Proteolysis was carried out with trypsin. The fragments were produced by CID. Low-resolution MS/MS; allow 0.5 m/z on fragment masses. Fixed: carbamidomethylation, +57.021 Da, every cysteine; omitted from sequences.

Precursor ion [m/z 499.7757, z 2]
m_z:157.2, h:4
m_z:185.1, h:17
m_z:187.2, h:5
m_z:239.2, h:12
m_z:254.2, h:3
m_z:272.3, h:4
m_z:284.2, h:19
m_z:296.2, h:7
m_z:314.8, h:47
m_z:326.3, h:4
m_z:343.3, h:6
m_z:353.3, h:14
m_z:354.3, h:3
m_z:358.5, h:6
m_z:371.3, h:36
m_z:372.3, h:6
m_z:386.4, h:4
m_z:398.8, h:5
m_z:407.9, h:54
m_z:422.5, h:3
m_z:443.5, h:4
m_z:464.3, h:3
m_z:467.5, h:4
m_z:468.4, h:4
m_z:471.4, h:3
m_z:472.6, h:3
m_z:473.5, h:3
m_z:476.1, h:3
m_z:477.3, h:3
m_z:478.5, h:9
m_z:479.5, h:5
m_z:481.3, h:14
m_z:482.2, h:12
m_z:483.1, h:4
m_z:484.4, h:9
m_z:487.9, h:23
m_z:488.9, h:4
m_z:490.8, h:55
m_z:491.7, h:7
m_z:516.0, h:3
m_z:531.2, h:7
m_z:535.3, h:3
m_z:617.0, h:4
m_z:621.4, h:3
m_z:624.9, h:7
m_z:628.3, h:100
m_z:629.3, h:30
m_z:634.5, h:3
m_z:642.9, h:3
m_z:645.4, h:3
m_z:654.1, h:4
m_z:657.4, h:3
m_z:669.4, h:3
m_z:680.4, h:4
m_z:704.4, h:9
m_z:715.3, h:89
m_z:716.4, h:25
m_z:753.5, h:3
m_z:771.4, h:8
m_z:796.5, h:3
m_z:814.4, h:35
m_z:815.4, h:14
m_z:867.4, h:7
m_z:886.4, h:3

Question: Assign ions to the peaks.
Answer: y5 531.2, y6 628.3, y6²⁺ 314.8, y7 715.3, y8 814.4, y8²⁺ 407.9, b2 185.1, b3 284.2, b4 371.3, b5 468.4, b8 753.5, y9-H2O 867.4, b4-H2O 353.3, a4 343.3, parent-H2O²⁺ 490.8, b4-H2O 13C 354.3, b4 13C 372.3, y6 13C 629.3, y7 13C 716.4, y8 13C 815.4

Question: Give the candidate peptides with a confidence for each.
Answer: LAVSPPGMAR 99%

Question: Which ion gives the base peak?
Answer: You are looking at y6 at m/z 628.3, which corresponds to the last 6 residues (PPGMAR), charge 1+.

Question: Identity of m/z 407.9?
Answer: m/z 407.9, ion y8²⁺, the last 8 residues (VSPPGMAR), charge 2+.

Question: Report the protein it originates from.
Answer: NADH-ubiquinone oxidoreductase 75 kDa subunit, mitochondrial (CGI_10021398, K1RIT6), residues 614 to 623; the same sequence is also encoded elsewhere (other genes: 4).

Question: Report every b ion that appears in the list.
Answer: b2, b3, b4, b5 and b8.